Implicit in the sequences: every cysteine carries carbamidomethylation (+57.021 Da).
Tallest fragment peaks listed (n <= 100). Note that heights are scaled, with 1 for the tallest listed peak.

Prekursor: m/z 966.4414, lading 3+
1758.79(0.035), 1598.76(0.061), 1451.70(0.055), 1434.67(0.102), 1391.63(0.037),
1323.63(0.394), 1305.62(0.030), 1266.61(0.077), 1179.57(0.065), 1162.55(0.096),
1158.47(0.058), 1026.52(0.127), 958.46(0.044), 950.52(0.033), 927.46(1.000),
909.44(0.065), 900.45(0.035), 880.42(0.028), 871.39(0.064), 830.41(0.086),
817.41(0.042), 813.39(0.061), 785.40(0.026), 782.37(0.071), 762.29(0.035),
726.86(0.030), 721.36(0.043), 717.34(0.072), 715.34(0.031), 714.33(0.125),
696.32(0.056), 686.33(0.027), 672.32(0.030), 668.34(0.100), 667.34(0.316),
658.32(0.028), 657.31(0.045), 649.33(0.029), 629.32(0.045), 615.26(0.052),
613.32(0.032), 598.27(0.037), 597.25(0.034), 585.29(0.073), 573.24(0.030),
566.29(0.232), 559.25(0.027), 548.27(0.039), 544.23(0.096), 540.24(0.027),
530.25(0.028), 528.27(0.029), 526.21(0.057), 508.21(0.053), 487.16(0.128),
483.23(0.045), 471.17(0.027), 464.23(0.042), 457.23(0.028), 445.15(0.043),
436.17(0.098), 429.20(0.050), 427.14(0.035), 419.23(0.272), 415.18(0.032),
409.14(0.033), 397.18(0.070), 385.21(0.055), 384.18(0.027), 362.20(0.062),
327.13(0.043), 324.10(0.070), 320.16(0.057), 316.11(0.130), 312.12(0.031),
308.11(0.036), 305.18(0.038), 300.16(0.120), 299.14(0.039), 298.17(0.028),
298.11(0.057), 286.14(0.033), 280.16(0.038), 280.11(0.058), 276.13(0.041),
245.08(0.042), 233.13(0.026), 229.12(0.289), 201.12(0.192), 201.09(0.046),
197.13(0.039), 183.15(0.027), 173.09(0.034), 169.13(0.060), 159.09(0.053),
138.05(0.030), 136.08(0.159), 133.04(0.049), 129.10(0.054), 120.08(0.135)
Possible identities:
1) VEAEDLGVYYCFQGSH(ox)VPYTFGGGTK (confidence 90%)
Share of listed intensity explained: 80%; Bonds covered: 21 of 25; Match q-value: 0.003; Order not fixed by the main ion series: V1-E2, G24-K26
Peak assignments: [(927.46, "y9"), (1323.63, "y13"), (667.34, "y7"), (229.12, "b2"), (419.23, "y5"), (566.29, "y6"), (201.12, "a2"), (136.08, "Imm-Y"), (120.08, "Imm-F"), (316.11, "AED internal"), (487.16, "YYC internal"), (1026.52, "y10"), (714.33, "b7"), (300.16, "b3"), (1434.67, "y14-NH3"), (436.17, "CFQ internal"), (1162.55, "y11-NH3"), (544.23, "b5"), (830.41, "y8"), (1266.61, "y12"), (717.34, "y14-H2O++"), (324.10, "YC internal"), (909.44, "y9-H2O"), (1179.57, "y11"), (871.39, "y16-NH3++"), (362.20, "y4"), (813.39, "b8"), (1598.76, "y15"), (169.13, "VP-CO internal"), (280.11, "CF-CO internal"), (320.16, "GVY internal"), (298.11, "GSH(ox) internal"), (526.21, "b5-H2O"), (696.32, "b7-H2O"), (1451.70, "y14"), (385.21, "DLGV internal"), (129.10, "y1-H2O"), (429.20, "b4"), (133.04, "Imm-C(cam)"), (201.09, "EA internal"), (657.31, "b6"), (629.32, "a6"), (958.46, "b9-H2O"), (327.13, "YY internal"), (445.15, "EAED internal"), (464.23, "y9++"), (245.08, "ED internal"), (276.13, "FQ internal"), (299.14, "YY-CO internal"), (197.13, "VP internal"), (305.18, "y3"), (308.11, "CF internal"), (1758.79, "y16"), (173.09, "y4-NH3++"), (286.14, "DLG internal"), (415.18, "EDLG internal"), (1305.62, "y13-H2O"), (649.33, "y7-H2O"), (471.17, "YCF internal"), (785.40, "a8")]

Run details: Protein cleavage by trypsin. MS2 spectra: HCD, acquired on Orbitrap Fusion.